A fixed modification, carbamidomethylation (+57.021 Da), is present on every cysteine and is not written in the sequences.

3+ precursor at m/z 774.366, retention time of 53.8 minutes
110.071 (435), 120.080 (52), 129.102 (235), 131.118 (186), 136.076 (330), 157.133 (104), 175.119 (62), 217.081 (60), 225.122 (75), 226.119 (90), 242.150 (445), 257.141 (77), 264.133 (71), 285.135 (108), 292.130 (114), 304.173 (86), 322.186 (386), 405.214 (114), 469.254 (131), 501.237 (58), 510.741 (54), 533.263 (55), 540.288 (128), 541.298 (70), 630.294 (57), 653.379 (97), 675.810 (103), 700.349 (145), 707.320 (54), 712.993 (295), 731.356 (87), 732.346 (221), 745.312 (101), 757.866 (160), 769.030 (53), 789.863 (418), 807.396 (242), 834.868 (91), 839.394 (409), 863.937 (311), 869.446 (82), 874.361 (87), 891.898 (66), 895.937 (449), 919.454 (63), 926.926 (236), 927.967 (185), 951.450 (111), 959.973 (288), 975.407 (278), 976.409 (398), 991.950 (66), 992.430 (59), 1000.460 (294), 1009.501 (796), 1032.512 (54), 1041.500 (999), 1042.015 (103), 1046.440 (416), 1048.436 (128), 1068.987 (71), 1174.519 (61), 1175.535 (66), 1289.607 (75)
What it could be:
* ALHFAISEYN[Deamidated]KATEDEYYR (0.75)
* ALHFAISEYNKATEDEYYR isolated at M+1 (0.10)
Deamidation and a 13C precursor both add about 1 Da.
Source protein: Cystatin-S (CST4, P01036)
Protein positions: 47-65
Organism: Homo sapiens
Neutral mass: 2320.076 Da
What each peak is (top candidate):
175.119	y1
501.237	y3
630.294	y4
745.312	y5
874.361	y6
975.407	y7
1046.440	y8
1174.519	y9
834.868	y13++
926.926	y15++
1000.460	y16++
1068.987	y17++
322.186	b3
469.254	b4
540.288	b5
653.379	b6
869.446	b8
1032.512	b9
991.950	y16-NH3++
304.173	b3-H2O
157.133	a2
110.071	imm. H
120.080	imm. F
136.076	imm. Y

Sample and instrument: This sample is of Homo sapiens origin. The protein sample was treated with trypsin for digestion. Fragmentation technique: HCD.